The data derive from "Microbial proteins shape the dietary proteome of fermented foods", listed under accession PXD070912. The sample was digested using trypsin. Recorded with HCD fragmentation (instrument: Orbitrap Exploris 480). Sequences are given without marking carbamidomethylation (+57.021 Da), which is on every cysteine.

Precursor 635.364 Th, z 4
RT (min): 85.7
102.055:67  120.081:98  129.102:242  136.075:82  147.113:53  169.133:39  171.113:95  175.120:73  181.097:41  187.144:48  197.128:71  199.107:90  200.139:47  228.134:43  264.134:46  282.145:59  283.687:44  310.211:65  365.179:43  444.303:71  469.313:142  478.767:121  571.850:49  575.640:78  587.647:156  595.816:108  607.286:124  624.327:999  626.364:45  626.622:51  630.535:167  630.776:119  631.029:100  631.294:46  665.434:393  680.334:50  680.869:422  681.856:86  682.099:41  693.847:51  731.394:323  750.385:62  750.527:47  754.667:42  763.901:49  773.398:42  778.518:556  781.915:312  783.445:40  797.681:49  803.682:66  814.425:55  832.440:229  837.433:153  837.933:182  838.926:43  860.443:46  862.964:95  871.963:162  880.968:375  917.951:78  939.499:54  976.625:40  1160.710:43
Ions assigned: 624.327: y11^2 | 778.518: b7 | 680.869: y12^2 | 665.434: b6 | 880.968: y16^2 | 731.394: y13^2 | 781.915: y14^2 | 832.440: y15^2 | 871.963: y16-H2O^2 | 587.647: y16^3 | 469.313: b4 | 478.767: y8^2 | 595.816: y10^2 | 120.081: imm F | 171.113: internal IG | 199.107: internal PT | 175.120: y1 | 197.128: internal PV | 444.303: y3 | 310.211: internal LPV | 939.499: y8-NH3 | 750.527: a7 | 200.139: internal LN-CO | 283.687: b5^2 | 228.134: internal LN | 1160.710: b11-H2O | 773.398: y14-NH3^2 | 181.097: internal PT-H2O | 783.445: b15-NH3^2 | 976.625: b9 | 169.133: internal PV-CO
First choice: KLNLPVLPTTTIGSFPQTADLRR
Confidence: 0.99
Calculated monoisotopic mass: 2537.4330 Da
Explained intensity: 68%
Backbone bonds with an ion: 13 of 22
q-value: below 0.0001
Precursor neutral mass: 2537.427 Da